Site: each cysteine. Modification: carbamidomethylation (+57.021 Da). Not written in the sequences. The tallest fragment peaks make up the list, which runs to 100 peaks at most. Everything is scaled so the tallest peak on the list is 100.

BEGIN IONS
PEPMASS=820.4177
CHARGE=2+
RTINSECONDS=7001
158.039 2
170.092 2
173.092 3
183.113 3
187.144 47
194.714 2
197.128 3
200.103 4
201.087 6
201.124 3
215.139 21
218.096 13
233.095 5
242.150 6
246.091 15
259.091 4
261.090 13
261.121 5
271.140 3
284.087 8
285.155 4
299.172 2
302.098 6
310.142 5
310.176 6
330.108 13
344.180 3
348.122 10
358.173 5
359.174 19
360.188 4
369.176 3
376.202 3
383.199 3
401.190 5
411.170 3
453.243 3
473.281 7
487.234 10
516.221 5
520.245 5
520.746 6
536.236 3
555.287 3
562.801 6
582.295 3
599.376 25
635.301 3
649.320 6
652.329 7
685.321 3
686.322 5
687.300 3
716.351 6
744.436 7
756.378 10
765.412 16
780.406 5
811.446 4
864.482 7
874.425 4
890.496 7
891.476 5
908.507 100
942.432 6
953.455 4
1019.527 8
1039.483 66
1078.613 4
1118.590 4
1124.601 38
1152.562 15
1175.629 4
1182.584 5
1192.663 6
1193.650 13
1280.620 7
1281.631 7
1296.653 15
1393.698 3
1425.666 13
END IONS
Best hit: TLEGDPYVLNEVYK [99%]
Mods: none | Theoretical neutral mass: 1638.8141 Da | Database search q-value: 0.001 | Protein: CRISPR associated protein Cas6 C-terminal domain-containing protein (aq_173, O66560) | Residues: 214-227 | Termini: one end was not made by the enzyme | Order not shown by the fragments: T1-L2, G4-D5, P6-Y7, N10-V12, Y13-K14
Peak labels: 187.144 a(2), 1124.601 y(9), 215.139 b(2), 765.412 y(6), 1296.653 y(11), 284.087 int. EGD-18, 864.482 y(7), 652.329 y(5), 302.098 int. EGD, 310.176 y(2), 562.801 y(9)^2, 360.188 int. PYV, 197.128 b(2)-18, 344.180 b(3), 635.301 y(5)-17

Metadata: Sampled organism(s): Aquifex aeolicus. Proteolytic enzyme: trypsin. Instrument: Q Exactive, HCD.